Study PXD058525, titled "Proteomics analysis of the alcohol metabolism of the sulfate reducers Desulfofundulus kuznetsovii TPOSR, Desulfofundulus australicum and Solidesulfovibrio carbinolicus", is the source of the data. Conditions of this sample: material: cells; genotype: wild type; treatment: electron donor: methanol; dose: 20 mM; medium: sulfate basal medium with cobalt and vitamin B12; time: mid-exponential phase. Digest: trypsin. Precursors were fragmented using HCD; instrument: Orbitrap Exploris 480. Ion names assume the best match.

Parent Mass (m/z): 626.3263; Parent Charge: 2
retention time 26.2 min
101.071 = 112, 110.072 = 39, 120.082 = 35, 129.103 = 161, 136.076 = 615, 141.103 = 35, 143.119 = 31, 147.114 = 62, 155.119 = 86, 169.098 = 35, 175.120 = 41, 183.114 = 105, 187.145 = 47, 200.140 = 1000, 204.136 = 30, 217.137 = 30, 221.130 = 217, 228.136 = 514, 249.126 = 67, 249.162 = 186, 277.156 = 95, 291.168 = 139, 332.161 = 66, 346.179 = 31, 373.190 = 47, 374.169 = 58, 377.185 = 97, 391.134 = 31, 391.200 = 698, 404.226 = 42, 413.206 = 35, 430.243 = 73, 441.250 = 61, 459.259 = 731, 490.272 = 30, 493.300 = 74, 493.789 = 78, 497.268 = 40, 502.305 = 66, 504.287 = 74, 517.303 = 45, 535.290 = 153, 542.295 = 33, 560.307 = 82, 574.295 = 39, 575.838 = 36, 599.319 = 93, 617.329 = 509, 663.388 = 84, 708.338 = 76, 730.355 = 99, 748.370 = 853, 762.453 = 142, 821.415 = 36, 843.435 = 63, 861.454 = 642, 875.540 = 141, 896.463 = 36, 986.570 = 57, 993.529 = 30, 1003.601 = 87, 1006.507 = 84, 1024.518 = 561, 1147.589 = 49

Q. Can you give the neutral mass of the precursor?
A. 1250.638 Da, found by subtracting 1.00728 from the m/z and multiplying the difference by 2.

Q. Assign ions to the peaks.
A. 147.114: y1+ +K, 204.136: y2+ +G, 291.168: y3+ +S, 459.259: y5+ +PA, 560.307: y6+ +T, 617.329: y7+ +G, 748.370: y8+ +M, 861.454: y9+ +I, 1024.518: y10+ +Y, 228.136: b2+ +NL, 391.200: b3+ +Y, 504.287: b4+ +I, 129.103: y1-H2O+, 441.250: y5-H2O+, 542.295: y6-H2O+, 599.319: y7-H2O+, 730.355: y8-H2O+, 1006.507: y10-H2O+, 373.190: b3-H2O+, 374.169: b3-NH3+, 200.140: a2+, 141.103: internal PA-CO, 169.098: internal PA, 249.162: internal LY-CO, 277.156: internal LY, 136.076: immonium Y

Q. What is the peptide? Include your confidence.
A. NLYIMGTPASGK
How sure: 99%
Likely also present: TFQIVKPFGSK (2+, m/z 626.36): 249.126: b2+, 377.185: b3+, 490.272: b4+, 535.290: y5+, 663.388: y6+, 762.453: y7+, 875.540: y8+, 1003.601: y9+